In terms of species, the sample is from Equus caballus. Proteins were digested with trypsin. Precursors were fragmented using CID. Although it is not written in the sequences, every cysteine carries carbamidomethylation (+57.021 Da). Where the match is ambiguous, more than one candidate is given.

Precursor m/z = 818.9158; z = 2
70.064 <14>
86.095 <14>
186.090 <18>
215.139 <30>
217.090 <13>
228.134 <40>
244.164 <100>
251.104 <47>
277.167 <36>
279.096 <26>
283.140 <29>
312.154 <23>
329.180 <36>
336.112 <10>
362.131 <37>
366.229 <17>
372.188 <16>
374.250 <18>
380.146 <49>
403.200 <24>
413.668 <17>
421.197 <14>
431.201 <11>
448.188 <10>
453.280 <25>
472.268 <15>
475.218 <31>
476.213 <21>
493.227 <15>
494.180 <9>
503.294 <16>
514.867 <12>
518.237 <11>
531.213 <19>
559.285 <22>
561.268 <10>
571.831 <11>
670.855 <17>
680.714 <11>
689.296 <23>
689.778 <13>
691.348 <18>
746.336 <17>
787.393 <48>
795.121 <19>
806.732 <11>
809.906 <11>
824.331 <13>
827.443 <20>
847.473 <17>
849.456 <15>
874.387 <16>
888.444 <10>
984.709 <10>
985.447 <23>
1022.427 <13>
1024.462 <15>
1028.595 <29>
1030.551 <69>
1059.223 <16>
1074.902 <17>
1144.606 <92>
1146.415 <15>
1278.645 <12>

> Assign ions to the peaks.
* 244.16 = y2 +PK
* 472.27 = y4 +LD
* 1030.55 = y9
* 1144.61 = y10 +N
* 279.10 = b2 +DY
* 380.15 = b3 +T
* 493.23 = b4 +I
* 1278.65 = b11
* 670.86 = y12-H2O²⁺
* 362.13 = b3-H2O
* 475.22 = b4-H2O
* 251.10 = a2
* 809.91 = parent-H2O²⁺
* 283.14 = int(PNA)
* 329.18 = int(TIN)
* 559.29 = int(PNAYL)
* 70.06 = immonium P
* 86.10 = immonium L/I

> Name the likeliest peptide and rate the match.
* DYTINPNAYLLDPK: high

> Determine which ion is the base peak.
Peak m/z 244.164 -> y2: the last 2 residues (PK), charge 1+.

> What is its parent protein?
BTB domain-containing protein (LOC100065605, F6QW61), residues 546 to 559 (other genes whose proteins hold it: 1).

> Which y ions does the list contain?
y2, y4, y9 and y10.